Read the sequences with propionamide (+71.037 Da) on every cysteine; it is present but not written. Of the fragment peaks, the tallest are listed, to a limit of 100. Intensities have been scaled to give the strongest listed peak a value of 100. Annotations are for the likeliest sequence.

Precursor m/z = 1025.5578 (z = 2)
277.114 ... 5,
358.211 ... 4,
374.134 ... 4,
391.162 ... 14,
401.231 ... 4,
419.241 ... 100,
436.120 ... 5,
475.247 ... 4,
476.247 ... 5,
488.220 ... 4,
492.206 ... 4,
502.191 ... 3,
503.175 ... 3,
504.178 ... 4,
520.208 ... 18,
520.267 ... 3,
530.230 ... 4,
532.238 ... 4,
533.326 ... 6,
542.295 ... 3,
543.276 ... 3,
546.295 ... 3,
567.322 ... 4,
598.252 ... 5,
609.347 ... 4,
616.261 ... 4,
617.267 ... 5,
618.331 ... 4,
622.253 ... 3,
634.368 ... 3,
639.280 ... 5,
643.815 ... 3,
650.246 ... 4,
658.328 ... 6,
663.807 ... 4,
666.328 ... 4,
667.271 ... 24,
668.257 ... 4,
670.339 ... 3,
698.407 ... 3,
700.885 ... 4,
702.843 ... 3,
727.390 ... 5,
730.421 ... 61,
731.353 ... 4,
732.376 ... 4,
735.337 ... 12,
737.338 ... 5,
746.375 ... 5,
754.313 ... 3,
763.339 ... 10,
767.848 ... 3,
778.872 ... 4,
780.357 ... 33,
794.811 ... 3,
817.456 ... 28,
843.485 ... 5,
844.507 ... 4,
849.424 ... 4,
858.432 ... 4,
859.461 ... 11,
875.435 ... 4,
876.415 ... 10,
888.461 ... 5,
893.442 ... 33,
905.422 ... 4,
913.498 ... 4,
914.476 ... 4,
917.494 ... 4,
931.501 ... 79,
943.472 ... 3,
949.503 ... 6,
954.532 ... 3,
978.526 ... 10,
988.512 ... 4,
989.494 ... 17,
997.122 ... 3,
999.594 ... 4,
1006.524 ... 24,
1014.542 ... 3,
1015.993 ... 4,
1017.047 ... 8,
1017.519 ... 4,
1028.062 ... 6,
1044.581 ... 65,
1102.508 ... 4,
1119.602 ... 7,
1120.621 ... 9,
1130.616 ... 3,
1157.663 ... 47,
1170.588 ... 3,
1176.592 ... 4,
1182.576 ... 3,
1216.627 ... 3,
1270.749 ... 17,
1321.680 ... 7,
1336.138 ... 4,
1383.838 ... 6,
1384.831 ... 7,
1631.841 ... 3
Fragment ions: y3 = 419.24, y6 = 730.42, y7 = 817.46, y8 = 931.50, y9 = 1044.58, y10 = 1157.66, y11 = 1270.75, y12 = 1383.84, b2 = 277.11, b3 = 391.16, b4 = 520.21, b5 = 667.27, b6 = 780.36, b7 = 893.44, b8 = 1006.52, b9 = 1119.60, y3-H2O = 401.23, y8-H2O = 913.50, y8-NH3 = 914.48, b3-NH3 = 374.13, b4-H2O = 502.19, b4-NH3 = 503.18, b5-NH3 = 650.25, b6-NH3 = 763.34, b7-H2O = 875.44, b7-NH3 = 876.42, b8-H2O = 988.51, b8-NH3 = 989.49, b10-NH3 = 1216.63, a4 = 492.21, a5 = 639.28, a8 = 978.53, p-NH3++ = 1017.05, int(IPF) = 358.21, y12 isotope = 1384.83
Top candidate: FENEFLLLLNSPTIPFR, probability 99%
Modifications: none; Monoisotopic mass: 2049.0935 Da; Error: +3.7 ppm; Bond coverage: 11 of 16; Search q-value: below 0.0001; Protein: Active breakpoint cluster region-related protein (ABR, Q12979); Location: 412-428; Taxon: Homo sapiens; Precursor neutral mass: 2049.101 Da; Termini: one end was not made by the enzyme; Order taken from the database: F1-E2, P12-I14, P15-R17

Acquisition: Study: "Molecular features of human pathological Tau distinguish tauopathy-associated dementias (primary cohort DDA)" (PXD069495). The analysed material came from Homo sapiens. The sample was digested using trypsin. The instrument used was timsTOF Pro.